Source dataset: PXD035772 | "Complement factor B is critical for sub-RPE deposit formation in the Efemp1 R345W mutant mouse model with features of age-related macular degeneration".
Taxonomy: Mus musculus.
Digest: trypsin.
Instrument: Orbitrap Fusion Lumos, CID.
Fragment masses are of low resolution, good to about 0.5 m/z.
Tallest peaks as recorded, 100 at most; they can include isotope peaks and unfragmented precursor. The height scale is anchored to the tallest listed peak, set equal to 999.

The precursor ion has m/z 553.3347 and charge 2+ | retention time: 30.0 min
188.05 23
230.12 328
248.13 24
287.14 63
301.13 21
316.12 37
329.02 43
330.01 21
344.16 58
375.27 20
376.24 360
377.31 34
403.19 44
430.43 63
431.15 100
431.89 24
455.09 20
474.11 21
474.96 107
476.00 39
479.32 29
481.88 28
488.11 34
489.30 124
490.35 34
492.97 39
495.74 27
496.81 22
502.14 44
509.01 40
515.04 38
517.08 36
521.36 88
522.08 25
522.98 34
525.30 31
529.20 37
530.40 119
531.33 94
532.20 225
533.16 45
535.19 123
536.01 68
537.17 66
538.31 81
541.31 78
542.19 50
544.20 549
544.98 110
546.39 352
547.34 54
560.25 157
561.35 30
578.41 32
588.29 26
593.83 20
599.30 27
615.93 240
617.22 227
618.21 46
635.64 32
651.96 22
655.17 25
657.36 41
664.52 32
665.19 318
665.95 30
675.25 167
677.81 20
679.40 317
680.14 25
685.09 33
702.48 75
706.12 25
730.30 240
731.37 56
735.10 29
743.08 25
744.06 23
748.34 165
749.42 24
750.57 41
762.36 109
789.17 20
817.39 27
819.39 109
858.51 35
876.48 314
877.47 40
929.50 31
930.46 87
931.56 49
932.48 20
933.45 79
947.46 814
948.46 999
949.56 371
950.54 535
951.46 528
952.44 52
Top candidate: [TMT6plex]-GGSEGLK[TMT6plex] [confident, 99%]
Error: +0.3 ppm
Protein match: Insulin receptor substrate 2 (Irs2, P81122)
Species: Mus musculus
Neutral mass: 1104.655 Da
Stretches of unproven order: none
Assigned peaks: 287.14: b1, 316.12: a2, 344.16: b2, 376.24: y1, 377.31: y1 M+1, 403.19: a3, 431.15: b3, 489.30: y2, 490.35: y2 M+1, 532.20: a4, 544.20: precursor-H2O^2, 546.39: y3, 547.34: y3 M+1, 560.25: b4, 561.35: b4 M+1, 599.30: b5-H2O, 617.22: b5, 618.21: b5 M+1, 657.36: y4-H2O, 675.25: y4, 730.30: b6, 731.37: b6 M+1, 762.36: y5, 819.39: y6